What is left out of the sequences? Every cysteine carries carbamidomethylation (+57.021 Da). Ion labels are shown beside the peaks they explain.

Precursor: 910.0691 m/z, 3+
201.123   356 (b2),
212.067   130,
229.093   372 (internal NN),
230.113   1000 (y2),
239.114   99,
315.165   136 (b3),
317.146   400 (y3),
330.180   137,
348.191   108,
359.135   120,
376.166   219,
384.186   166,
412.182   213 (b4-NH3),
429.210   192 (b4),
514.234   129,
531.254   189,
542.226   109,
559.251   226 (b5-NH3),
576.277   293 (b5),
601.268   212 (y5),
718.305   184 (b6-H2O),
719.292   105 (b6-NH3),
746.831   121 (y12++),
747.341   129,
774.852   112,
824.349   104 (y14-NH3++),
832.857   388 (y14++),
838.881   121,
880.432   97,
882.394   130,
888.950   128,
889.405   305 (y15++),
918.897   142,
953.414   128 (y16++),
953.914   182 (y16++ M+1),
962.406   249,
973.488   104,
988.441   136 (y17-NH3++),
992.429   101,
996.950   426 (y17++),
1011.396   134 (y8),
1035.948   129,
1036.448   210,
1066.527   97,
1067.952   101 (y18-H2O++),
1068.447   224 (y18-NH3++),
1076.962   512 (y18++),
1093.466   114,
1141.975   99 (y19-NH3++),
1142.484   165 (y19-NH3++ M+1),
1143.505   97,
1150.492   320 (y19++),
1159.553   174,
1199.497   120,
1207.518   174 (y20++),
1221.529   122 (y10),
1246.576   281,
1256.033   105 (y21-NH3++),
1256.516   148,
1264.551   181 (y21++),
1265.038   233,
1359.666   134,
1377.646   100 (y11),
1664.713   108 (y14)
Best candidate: SLNNFCSQIGDDRPISYCHFSPN (confident)
Elemental formula: C116H170N34O39S2 | Calculated monoisotopic mass: 2727.1806 Da | Bonds covered: 15 of 22 | Organism: Homo sapiens | Precursor neutral mass: 2727.185 Da

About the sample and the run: The material is from Homo sapiens. Sample details: strain: LoVo. For these spectra the fragmentation method was HCD.